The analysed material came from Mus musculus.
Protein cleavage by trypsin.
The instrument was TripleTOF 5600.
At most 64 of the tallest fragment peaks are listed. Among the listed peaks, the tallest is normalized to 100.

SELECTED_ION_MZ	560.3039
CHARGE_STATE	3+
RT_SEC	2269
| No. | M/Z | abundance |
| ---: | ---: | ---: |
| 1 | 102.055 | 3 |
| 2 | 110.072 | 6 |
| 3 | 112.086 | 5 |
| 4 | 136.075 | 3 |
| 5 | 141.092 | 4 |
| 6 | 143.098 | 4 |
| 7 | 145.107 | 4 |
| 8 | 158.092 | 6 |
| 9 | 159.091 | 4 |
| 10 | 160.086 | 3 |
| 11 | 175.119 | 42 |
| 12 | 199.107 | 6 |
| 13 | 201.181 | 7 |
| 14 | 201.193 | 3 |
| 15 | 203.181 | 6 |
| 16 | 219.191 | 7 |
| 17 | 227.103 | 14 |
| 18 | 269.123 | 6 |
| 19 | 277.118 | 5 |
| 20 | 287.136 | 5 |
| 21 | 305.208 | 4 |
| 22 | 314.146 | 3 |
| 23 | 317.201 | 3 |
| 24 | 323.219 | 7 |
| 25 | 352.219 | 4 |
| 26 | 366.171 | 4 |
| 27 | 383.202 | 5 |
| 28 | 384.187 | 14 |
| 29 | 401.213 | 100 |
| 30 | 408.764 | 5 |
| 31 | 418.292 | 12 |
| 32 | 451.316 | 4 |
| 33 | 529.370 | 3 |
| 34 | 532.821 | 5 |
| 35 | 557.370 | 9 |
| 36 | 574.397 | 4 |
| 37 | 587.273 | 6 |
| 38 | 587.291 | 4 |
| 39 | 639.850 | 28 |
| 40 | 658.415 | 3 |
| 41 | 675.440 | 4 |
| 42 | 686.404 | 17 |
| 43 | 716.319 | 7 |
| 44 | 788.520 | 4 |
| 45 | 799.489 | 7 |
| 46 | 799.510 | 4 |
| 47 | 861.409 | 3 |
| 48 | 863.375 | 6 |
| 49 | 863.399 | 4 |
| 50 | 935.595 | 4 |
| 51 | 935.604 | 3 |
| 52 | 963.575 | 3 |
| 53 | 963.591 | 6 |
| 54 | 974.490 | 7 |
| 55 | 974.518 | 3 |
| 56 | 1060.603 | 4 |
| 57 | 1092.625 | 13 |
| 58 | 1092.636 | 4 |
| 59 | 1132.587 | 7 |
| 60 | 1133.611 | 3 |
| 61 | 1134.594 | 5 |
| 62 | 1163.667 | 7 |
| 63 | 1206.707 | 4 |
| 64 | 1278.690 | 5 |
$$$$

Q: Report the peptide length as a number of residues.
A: Residues: 11.

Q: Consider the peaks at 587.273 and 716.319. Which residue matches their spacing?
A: Peak-to-peak difference 129.046; matches glutamate (E), residue mass 129.043.

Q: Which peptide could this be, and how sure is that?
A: [iTRAQ8plex]-LRELFEADPER (very high, 99%)

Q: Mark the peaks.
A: 401.21 [y3], 175.12 [y1], 639.85 [b8²⁺], 686.40 [b3-NH3], 227.10 [int PE], 384.19 [y3-NH3], 418.29 [b1], 557.37 [b2-NH3], 716.32 [y6], 1163.67 [b7], 799.49 [b4-NH3], 199.11 [int PE-CO], 963.59 [b5], 587.27 [y5], 158.09 [y1-NH3], 383.20 [y3-H2O], 408.76 [b4²⁺], 277.12 [int FE], 287.14 [y2-NH3], 112.09 [immonium R-NH3], 1278.69 [b8], 863.40 [y7], 675.44 [a3], 935.60 [a5], 574.40 [b2], 352.22 [b3²⁺], 1092.64 [b6], 102.06 [immonium E]

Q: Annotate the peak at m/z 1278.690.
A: For m/z 1278.690, the assignment is b8: the first 8 residues (LRELFEAD), charge 1+.